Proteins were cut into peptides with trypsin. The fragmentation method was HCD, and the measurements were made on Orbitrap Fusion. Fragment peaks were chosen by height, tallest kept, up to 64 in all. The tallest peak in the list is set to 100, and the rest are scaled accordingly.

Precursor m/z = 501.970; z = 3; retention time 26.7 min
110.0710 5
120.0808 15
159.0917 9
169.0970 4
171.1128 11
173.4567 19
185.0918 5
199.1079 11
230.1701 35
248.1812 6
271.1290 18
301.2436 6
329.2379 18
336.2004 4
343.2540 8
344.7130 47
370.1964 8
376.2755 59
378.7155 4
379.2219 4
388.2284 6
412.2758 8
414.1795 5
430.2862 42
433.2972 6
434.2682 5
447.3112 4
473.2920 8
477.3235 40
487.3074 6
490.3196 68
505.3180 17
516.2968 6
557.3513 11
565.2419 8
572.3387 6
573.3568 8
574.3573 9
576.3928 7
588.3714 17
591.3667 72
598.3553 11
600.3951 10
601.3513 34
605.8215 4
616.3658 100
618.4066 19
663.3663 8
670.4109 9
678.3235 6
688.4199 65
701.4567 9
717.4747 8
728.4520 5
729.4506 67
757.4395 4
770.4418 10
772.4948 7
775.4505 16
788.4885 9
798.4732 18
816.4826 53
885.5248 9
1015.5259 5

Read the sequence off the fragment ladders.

In neutral form, the 3+ precursor at m/z 501.970 has a mass of 1502.888 Da.

y ladder from the C-terminus, baseline water + proton = 19.018:
y1 376.2755: +357.2577 = K(+229.16)
y2 490.3196: +114.0441 = N
y3 591.3667: +101.0471 = T
y4 688.4199: +97.0532 = P
y5 775.4505: +87.0306 = S
Taking the last y ion from MH+ leaves 728.44 = a stretch of undetermined residues

b series read N-terminus first; origin at a proton (1.007):
b1 329.2379: +328.2306 = V with the terminal +229.16
b2 430.2862: +101.0483 = T
b3 616.3658: +186.0796 = W
b4 729.4506: +113.0848 = L/I
b5 816.4826: +87.0320 = S

With a calculated mass of 1502.886 Da, (tmt)-VTWLSPTNK(tmt) is the matched peptide. The mass differences alone cannot distinguish L from I.

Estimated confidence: 0.99
Assignments: 376.2755 (y1), 490.3196 (y2), 591.3667 (y3), 688.4199 (y4), 344.7130 (y4(2+)), 775.4505 (y5), 388.2284 (y5(2+)), 329.2379 (b1), 430.2862 (b2), 616.3658 (b3), 729.4506 (b4), 816.4826 (b5), 473.2920 (y2-NH3), 573.3568 (y3-H2O), 670.4109 (y4-H2O), 336.2004 (y4-NH3(2+)), 757.4395 (y5-H2O), 379.2219 (y5-H2O(2+)), 412.2758 (b2-H2O), 598.3553 (b3-H2O), 798.4732 (b5-H2O), 301.2436 (a1), 588.3714 (a3), 701.4567 (a4), 788.4885 (a5), 171.1128 (int PT-CO), 185.0918 (int SP), 199.1079 (int PT), 159.0917 (W immonium), 230.1701 (tag ion)